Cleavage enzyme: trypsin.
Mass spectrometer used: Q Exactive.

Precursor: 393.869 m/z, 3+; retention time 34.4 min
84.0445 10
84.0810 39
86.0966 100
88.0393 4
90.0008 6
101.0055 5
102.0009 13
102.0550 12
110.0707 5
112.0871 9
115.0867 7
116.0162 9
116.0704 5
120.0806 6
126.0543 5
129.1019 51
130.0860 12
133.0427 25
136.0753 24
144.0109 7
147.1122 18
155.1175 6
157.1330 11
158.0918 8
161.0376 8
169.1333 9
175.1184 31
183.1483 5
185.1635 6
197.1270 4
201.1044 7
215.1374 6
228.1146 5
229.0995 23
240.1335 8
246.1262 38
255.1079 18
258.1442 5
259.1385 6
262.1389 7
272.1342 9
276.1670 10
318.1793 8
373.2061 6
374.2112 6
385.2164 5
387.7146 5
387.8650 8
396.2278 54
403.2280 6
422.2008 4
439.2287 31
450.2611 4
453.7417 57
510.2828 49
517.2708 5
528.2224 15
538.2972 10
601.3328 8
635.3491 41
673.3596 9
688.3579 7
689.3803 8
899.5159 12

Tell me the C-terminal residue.
R, arginine.

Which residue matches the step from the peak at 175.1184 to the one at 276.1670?
A residue mass of 101.0477, that of threonine (T), matches the observed gap of 101.0486.

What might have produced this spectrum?
C(+57.02)LDRPVYTR - high, 99%

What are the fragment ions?
* 86.0966 = imm L/I
* 453.7417 = y7^2
* 396.2278 = y6^2
* 510.2828 = y8^2
* 635.3491 = y5
* 246.1262 = a2
* 439.2287 = y3
* 175.1184 = y1
* 133.0427 = a1
* 136.0753 = imm Y
* 528.2224 = b4-17
* 276.1670 = y2
* 538.2972 = y4
* 169.1333 = int(PV-28)
* 272.1342 = int(DR)
* 112.0871 = imm R-17
* 158.0918 = y1-17
* 387.8650 = prec-18^3
* 318.1793 = y5^2
* 259.1385 = y2-17
* 385.2164 = int(LDR)
* 387.7146 = y6-17^2
* 197.1270 = int(PV)
* 422.2008 = y3-17
* 88.0393 = imm D

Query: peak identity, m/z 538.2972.
m/z 538.2972 is due to y4, that is, the last 4 residues (VYTR), charge 1+.